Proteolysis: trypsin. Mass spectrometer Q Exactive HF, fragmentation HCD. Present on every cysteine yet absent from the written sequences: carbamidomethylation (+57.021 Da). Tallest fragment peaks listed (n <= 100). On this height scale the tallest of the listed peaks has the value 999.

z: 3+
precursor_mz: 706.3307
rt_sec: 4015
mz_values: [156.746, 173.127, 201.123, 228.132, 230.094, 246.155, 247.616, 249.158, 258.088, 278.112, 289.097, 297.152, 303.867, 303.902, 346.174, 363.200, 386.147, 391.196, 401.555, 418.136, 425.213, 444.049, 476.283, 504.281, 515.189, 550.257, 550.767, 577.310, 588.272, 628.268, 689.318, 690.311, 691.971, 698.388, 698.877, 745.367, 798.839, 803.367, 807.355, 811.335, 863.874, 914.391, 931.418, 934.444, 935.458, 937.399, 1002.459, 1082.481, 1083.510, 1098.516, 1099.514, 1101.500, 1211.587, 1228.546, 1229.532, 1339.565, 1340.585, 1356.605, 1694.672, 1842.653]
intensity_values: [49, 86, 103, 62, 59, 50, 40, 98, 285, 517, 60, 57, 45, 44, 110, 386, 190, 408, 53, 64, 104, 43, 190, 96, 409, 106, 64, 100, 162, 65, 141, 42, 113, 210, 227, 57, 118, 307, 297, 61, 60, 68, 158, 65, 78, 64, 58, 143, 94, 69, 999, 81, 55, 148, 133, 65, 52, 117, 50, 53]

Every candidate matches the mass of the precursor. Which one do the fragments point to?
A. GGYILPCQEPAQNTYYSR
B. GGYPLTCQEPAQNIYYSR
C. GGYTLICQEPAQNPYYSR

A, namely GGYILPCQEPAQNTYYSR. Number of matched b and y ions: 14 for A, 3 for B and 3 for C.

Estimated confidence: confident
Annotation: 425.213 -> y3 +YSR | 588.272 -> y4 +Y | 689.318 -> y5 +T | 803.367 -> y6 +N | 931.418 -> y7 +Q | 1002.459 -> y8 +A | 1099.514 -> y9 +P | 550.257 -> y9^2+ | 1228.546 -> y10 +E | 1356.605 -> y11 +Q | 807.355 -> y13^2+ +PC | 278.112 -> b3 +GGY | 391.196 -> b4 +I | 504.281 -> b5 +L | 914.391 -> y7-NH3 | 1082.481 -> y9-NH3 | 1339.565 -> y11-NH3 | 798.839 -> y13-NH3^2+ | 363.200 -> a4 | 476.283 -> a5 | 230.094 -> internal PC-CO | 258.088 -> internal PC | 289.097 -> internal CQ | 297.152 -> internal PAQ | 386.147 -> internal PCQ | 418.136 -> internal CQE | 515.189 -> internal PCQE